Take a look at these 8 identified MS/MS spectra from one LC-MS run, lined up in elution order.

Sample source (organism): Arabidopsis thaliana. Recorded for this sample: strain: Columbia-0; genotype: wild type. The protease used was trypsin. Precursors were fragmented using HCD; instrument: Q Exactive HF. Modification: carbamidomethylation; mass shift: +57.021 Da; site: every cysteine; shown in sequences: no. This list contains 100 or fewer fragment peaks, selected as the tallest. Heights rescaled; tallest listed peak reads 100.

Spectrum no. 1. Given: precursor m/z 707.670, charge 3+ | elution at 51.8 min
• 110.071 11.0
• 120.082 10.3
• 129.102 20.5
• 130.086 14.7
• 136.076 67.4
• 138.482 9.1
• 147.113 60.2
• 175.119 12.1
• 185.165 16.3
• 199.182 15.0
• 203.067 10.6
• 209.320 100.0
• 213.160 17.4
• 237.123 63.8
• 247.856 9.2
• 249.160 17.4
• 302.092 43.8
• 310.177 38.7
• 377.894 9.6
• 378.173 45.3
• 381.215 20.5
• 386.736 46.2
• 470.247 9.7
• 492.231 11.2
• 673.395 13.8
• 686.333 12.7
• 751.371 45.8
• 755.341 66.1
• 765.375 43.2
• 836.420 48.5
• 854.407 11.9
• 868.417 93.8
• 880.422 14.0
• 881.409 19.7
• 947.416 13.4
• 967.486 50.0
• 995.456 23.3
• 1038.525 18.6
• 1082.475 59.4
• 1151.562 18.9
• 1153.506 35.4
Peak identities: {"y(1) +K": 147.113, "y(2) +Y": 310.177, "y(3) +A": 381.215, "y(6) +NQQ": 751.371, "y(7) +E": 880.422, "y(8) +D": 995.456, "y(9) +S": 1082.475, "y(10) +A": 1153.506, "y(16)(2+)": 947.416, "b(6)": 755.341, "b(6)(2+)": 378.173, "b(7) +I": 868.417, "b(8) +V": 967.486, "b(9) +A": 1038.525, "y(1)-H2O": 129.102, "y(1)-NH3": 130.086, "a(2)": 199.182, "int. IV-CO": 185.165, "int. SD": 203.067, "int. IV": 213.160, "Imm-H": 110.071, "Imm-Y": 136.076}
Peptide: ILM[+15.9949]EHDIVASDENQQAYK picked at isotope +1
P(correct): 0.98
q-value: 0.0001 | Organism: Arabidopsis thaliana

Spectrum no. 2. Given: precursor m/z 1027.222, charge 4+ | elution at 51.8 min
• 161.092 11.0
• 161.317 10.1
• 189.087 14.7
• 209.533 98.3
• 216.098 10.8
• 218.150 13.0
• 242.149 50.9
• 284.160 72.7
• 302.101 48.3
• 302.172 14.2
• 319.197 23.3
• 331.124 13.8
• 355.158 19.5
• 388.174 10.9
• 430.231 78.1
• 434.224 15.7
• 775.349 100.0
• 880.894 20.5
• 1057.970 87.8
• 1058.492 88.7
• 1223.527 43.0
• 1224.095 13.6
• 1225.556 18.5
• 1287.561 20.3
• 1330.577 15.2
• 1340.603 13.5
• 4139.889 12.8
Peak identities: {"y(2) +AK": 218.150, "y(4) +SE": 434.224, "y(7) +PED": 775.349, "y(7)(2+)": 388.174, "y(16)(2+)": 880.894, "y(19)(2+) +PEQ": 1057.970, "y(24)(2+)": 1330.577, "b(2) +TS": 189.087, "b(3) +L": 302.172, "b(4) +Q": 430.231, "b(3)-H2O": 284.160, "a(2)": 161.092, "int. SQ": 216.098, "int. LQ": 242.149, "int. SQD": 331.124, "int. QPE": 355.158}
Peptide: TSLQPNEKLEMTASQDSQPEQPKSEAEESQPEDSEAK picked at isotope +3
P(correct): 0.85
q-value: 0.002

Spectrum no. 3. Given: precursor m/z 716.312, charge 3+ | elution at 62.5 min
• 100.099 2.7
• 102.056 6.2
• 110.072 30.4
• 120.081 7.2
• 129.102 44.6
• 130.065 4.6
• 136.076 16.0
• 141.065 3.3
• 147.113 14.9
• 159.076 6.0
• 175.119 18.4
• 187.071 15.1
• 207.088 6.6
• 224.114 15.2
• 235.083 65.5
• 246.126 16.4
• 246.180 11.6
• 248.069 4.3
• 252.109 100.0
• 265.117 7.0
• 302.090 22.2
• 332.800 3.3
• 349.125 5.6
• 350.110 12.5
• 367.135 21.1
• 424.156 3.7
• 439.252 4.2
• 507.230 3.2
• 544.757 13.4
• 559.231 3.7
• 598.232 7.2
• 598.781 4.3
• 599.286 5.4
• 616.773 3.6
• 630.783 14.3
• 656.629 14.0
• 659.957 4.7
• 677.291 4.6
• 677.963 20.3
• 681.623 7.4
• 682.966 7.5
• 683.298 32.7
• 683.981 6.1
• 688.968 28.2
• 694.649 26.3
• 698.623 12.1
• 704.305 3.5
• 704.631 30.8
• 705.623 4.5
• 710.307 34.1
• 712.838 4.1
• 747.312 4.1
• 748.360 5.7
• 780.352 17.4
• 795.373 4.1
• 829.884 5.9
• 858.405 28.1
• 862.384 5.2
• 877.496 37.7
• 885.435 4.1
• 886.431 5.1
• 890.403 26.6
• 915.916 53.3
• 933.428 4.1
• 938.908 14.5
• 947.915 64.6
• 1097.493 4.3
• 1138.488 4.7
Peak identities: {"y(1) +R": 175.119, "y(4) +FYN": 599.286, "y(7)(2+) +RM[+15.9949]W": 544.757, "y(9)(2+) +GD": 630.783, "y(12)(2+) +AVE": 780.352, "y(14)(2+) +GY": 890.403, "y(15)(2+) +D": 947.915, "y(16)(3+) +H": 677.963, "b(2) +NH": 252.109, "b(3) +D": 367.135, "b(4) +G": 424.156, "y(9)-CH4SO(2+)": 598.781, "y(12)-CH4SO(2+)": 748.360, "y(15)-CH4SO(2+)": 915.916, "y(15)-H2O(2+)": 938.908, "b(2)-NH3": 235.083, "b(3)-H2O": 349.125, "b(3)-NH3": 350.110, "a(2)": 224.114, "p-NH3(3+)": 710.307, "int. EG-CO": 159.076, "int. EG": 187.071, "Imm-E": 102.056, "Imm-H": 110.072, "Imm-F": 120.081, "Imm-Y": 136.076}
Peptide: NHDGYAVEGDRM[+15.9949]WFYNR picked at isotope +1
P(correct): 0.85
Alternative assignments: NHDGYAVEGDRMW[+15.9949]FYNR picked at isotope +1 0.15
Same sequence; the site is what is uncertain.
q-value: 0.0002

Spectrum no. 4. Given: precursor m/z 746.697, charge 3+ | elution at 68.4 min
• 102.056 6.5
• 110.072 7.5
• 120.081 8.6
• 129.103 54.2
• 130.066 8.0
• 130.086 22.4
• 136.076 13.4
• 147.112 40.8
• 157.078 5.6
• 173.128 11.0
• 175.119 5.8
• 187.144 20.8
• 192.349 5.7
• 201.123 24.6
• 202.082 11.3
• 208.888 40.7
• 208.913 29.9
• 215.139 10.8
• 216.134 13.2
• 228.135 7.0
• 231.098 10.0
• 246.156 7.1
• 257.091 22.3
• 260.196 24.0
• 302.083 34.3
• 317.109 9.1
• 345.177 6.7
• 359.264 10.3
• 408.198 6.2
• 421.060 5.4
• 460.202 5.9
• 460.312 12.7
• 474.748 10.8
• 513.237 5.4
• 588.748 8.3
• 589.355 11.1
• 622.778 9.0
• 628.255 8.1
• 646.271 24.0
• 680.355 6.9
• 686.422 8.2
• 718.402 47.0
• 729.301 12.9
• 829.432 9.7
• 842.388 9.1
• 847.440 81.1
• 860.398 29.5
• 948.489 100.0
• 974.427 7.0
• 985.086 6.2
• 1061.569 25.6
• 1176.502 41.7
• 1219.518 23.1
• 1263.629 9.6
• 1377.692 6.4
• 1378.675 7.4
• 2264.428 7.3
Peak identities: {"y(1) +K": 147.112, "y(2) +I": 260.196, "y(3) +V": 359.264, "y(4) +T": 460.312, "y(5) +E": 589.355, "y(6) +E": 718.402, "y(7) +E": 847.440, "y(8) +T": 948.489, "y(8)(2+)": 474.748, "y(9) +L": 1061.569, "y(11) +SD": 1263.629, "b(2) +SK": 216.134, "b(3) +E": 345.177, "b(4) +D": 460.202, "b(6) +GE": 646.271, "b(8) +TI": 860.398, "b(9) +N": 974.427, "b(11) +SD": 1176.502, "b(11)(2+)": 588.748, "y(1)-H2O": 129.103, "y(1)-NH3": 130.086, "y(7)-H2O": 829.432, "b(6)-H2O": 628.255, "b(7)-H2O": 729.301, "b(8)-H2O": 842.388, "int. TV-CO": 173.128, "int. TI-CO": 187.144, "int. TV": 201.123, "int. NS": 202.082, "int. TI": 215.139, "int. IN": 228.135, "int. ET": 231.098, "int. NSD": 317.109, "Imm-E": 102.056}
Peptide: SKEDGETINSDLTEEETVIK picked at isotope +1
P(correct): 0.99
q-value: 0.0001 | Organism: Arabidopsis thaliana

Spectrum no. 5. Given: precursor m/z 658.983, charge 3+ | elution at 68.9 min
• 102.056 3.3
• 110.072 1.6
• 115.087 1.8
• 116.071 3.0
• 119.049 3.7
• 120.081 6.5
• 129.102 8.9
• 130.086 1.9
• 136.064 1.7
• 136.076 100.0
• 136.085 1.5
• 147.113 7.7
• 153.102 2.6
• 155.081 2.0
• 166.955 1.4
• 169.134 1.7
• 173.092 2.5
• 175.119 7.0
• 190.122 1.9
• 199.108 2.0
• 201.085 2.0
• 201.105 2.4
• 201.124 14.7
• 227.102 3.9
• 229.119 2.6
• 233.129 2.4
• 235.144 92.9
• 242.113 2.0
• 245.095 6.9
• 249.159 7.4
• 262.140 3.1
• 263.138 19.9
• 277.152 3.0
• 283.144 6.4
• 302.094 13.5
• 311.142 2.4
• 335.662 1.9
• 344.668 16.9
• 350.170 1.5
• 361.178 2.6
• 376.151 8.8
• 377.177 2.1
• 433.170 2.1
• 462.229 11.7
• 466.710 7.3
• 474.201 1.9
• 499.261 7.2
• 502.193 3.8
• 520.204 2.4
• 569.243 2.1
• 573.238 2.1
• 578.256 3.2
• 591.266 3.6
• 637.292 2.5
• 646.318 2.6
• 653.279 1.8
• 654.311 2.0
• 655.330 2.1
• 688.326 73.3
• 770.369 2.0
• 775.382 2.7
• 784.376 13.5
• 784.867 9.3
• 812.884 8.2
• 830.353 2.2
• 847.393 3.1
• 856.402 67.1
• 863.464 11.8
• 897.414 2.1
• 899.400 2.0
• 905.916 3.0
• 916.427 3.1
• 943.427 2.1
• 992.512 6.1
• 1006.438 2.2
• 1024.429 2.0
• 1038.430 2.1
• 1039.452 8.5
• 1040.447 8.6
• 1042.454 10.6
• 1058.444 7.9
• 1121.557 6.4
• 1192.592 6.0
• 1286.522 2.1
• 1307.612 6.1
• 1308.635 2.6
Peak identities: {"y(1) +K": 147.113, "y(2) +D": 262.140, "y(7)": 863.464, "y(8) +E": 992.512, "y(9) +E": 1121.557, "y(10) +A": 1192.592, "y(11) +D": 1307.612, "y(11)(2+)": 654.311, "y(13)(2+) +PY": 784.376, "y(14)(2+) +G": 812.884, "y(15)(2+) +S": 856.402, "b(2) +YV": 263.138, "b(3) +S": 350.170, "y(1)-H2O": 129.102, "y(1)-NH3": 130.086, "y(15)-H2O(2+)": 847.393, "y(16)-NH3(2+)": 897.414, "a(2)": 235.144, "int. GP": 155.081, "int. AE-CO": 173.092, "int. AE": 201.085, "int. LD-CO": 201.124, "int. LD": 229.119, "int. SGP": 242.113, "int. PYD": 376.151, "int. GPYD": 433.170, "Imm-E": 102.056, "Imm-F": 120.081, "Imm-Y": 136.076}
Peptide: YVSGPYDAEEGFQRLDK picked at isotope +1
P(correct): 0.99
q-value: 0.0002

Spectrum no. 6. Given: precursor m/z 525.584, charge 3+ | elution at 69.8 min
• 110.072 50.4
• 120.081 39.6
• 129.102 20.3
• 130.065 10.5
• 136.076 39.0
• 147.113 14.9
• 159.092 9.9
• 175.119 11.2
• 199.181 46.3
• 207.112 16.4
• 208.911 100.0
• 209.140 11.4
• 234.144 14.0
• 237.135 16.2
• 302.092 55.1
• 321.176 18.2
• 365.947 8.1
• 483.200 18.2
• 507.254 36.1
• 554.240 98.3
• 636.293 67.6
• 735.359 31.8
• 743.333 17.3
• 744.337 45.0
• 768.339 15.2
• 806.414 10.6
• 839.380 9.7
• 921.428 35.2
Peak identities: {"y(1) +K": 147.113, "y(2) +S": 234.144, "y(3) +S": 321.176, "y(4) +W": 507.254, "y(5) +E": 636.293, "y(6) +V": 735.359, "y(7) +A": 806.414, "y(8) +D": 921.428, "b(2) +HV": 237.135, "b(4) +MD": 483.200, "b(5) +A": 554.240, "b(7) +VD": 768.339, "b(8) +A": 839.380, "y(1)-H2O": 129.102, "a(2)": 209.140, "Imm-H": 110.072, "Imm-W": 159.092}
Peptide: HVMDAVDAVEWSSK picked at isotope +1
P(correct): 0.99
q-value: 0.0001

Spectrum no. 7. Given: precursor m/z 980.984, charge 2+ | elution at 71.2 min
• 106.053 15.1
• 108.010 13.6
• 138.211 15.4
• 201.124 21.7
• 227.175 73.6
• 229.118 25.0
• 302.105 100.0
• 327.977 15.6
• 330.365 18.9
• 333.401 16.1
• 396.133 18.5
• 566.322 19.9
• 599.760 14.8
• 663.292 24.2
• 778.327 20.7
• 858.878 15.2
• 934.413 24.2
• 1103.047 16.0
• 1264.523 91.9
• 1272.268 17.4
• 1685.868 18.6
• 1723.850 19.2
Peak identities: {"y(6)": 663.292, "y(7) +D": 778.327, "y(9) +GV": 934.413, "y(12) +NSE": 1264.523, "b(2) +LL": 227.175, "y(16)-NH3(2+)": 858.878, "b(5)-NH3": 566.322}
Peptide: LLLENINSEGVDGSDEQK picked at isotope +1
P(correct): 0.90
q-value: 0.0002

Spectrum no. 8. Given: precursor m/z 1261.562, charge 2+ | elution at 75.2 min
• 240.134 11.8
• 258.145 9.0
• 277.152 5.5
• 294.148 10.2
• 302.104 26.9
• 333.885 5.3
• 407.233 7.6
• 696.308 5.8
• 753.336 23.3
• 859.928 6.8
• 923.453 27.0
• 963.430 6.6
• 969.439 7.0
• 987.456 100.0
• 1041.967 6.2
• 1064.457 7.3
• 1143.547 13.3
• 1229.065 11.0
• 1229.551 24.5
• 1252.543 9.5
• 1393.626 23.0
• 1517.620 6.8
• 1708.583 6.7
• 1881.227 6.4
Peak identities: {"y(2) +M[+15.9949]K": 294.148, "y(3) +L": 407.233, "y(9)": 987.456, "y(11) +GV": 1143.547, "b(3) +GSI": 258.145, "y(9)-CH4SO": 923.453, "y(9)-H2O": 969.439, "y(20)-H2O(2+)": 1041.967, "b(3)-H2O": 240.134, "p-CH4SO(2+)": 1229.065, "p-NH3(2+)": 1252.543, "int. IY": 277.152}
Peptide: GSIYDAGSTFESYGVPHGSSDLM[+15.9949]K picked at isotope +1
P(correct): 0.90
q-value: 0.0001 | Organism: Arabidopsis thaliana